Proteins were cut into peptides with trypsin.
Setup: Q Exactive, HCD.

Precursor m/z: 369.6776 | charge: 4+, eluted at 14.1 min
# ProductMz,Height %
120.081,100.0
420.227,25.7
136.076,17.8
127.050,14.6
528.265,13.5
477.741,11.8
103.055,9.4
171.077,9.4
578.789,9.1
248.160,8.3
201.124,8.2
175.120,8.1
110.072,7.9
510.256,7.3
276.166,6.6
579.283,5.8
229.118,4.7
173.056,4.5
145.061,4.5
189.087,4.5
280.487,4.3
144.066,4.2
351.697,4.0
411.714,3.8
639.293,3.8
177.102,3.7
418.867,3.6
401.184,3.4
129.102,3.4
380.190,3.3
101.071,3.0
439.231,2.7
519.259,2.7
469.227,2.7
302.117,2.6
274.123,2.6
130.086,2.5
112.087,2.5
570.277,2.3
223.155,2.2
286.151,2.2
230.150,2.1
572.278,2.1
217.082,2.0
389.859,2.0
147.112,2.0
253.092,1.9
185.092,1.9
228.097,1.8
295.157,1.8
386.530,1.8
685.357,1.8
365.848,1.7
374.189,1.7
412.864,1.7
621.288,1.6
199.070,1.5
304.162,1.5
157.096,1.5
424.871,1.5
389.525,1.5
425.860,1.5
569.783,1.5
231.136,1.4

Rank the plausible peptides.
FGDTTDHIERER - 0.99

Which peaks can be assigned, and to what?
110.072  immonium H
112.087  immonium R-NH3
120.081  immonium F
145.061  int(GD-CO)
173.056  int(GD)
175.120  y1
177.102  a2
189.087  int(DT-CO)
199.070  int(DT-H2O)
217.082  int(DT)
253.092  int(DH)
280.487  y6^3
286.151  y2-H2O
295.157  y4^2
302.117  b3-H2O
304.162  y2
351.697  y5^2
380.190  int(HIE)
411.714  y6-NH3^2
420.227  y6^2
469.227  y7-NH3^2
477.741  y7^2
519.259  y8-H2O^2
528.265  y8^2
569.783  y9-H2O^2
570.277  y9-NH3^2
572.278  y4-NH3
578.789  y9^2
685.357  y5-NH3

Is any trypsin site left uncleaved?
The sequence shows 1: after R10.

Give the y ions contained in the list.
y1, y2, y4, y5, y6, y7, y8 and y9.

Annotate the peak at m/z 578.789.
What appears at m/z 578.789 is y9^2, namely the last 9 residues (TTDHIERER), charge 2+.

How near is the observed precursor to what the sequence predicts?
Error +0.8 ppm vs. calculated m/z 369.6773.